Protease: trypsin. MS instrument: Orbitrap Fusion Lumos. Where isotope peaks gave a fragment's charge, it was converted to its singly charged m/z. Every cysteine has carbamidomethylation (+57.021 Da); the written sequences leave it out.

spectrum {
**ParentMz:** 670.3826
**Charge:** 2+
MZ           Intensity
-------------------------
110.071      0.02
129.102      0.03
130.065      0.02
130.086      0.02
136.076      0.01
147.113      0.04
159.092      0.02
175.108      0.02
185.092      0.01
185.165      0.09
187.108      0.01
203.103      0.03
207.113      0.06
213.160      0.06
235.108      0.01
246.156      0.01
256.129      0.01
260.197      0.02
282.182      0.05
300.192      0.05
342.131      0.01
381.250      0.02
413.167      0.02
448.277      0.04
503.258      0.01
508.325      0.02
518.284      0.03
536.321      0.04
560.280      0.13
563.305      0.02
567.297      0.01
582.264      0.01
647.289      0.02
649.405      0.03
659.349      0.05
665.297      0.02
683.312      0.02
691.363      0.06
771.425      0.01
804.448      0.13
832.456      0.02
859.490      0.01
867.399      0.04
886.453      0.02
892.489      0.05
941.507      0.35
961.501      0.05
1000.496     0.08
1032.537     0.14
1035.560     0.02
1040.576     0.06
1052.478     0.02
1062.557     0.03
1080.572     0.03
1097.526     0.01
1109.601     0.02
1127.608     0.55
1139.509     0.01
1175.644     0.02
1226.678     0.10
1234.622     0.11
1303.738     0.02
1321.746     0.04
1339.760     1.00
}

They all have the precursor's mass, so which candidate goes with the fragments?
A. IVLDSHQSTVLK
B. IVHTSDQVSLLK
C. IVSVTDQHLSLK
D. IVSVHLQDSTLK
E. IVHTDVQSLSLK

Option: D; peptide: IVSVHLQDSTLK. Matching b and y ions: 6 for A, 6 for B, 9 for C, 16 for D and 6 for E.

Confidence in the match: very high, 99%
Interpreted peaks: 147.113 y1, 260.197 y2, 448.277 y4, 563.305 y5, 691.363 y6, 804.448 y7, 941.507 y8, 1040.576 y9, 1127.608 y10, 1226.678 y11, 213.160 b2, 300.192 b3, 536.321 b5, 649.405 b6, 892.489 b8, 1080.572 b10, 129.102 y1-H2O, 130.086 y1-NH3, 1109.601 y10-H2O, 282.182 b3-H2O, 381.250 b4-H2O, 1062.557 b10-H2O, 1175.644 b11-H2O, 185.165 a2, 508.325 a5, 1339.760 prec, 187.108 int. VS, 110.071 imm(H)